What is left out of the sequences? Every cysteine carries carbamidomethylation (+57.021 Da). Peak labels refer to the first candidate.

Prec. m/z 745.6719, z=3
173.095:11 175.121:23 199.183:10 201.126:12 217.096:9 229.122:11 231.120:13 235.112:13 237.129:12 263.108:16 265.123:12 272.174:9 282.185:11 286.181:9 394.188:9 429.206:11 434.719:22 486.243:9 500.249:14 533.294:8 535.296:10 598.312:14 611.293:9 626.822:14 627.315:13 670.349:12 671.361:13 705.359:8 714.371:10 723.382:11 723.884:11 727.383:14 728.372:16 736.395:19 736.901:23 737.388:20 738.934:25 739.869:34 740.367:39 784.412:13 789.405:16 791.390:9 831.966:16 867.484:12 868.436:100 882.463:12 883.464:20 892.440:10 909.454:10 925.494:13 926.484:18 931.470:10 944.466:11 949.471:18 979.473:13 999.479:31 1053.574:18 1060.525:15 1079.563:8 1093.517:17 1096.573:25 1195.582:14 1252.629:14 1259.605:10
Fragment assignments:
175.121  y_1
235.112  a_2
237.129  y_4-17(2+)
263.108  b_2
434.719  y_8(2+)
500.249  y_9(2+)
598.312  y_11(2+)
611.293  int PEGPVM
626.822  y_12(2+)
627.315  y_5
714.371  y_6
739.869  y_14(2+)
740.367  y_14(2+)+i
868.436  y_8
999.479  y_9
1195.582  y_11
1252.629  y_12
Best match: FDYTDDPEGPVMPGSHSVER
Reliability: very likely
Next best: -
Modified residues: none; Theoretical neutral mass: 2233.9586 Da; Error: +15.8 ppm; Share of listed intensity explained: 39%; Cleavages seen: 9 of 19

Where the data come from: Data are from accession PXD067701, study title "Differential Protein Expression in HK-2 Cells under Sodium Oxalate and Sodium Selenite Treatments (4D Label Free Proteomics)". Taxon: Homo sapiens. Sample details: strain: HK-2; material: cells; treatment: sodium oxalate. Digestion was done with trypsin. The instrument in this experiment was Q Exactive; ions were fragmented by HCD.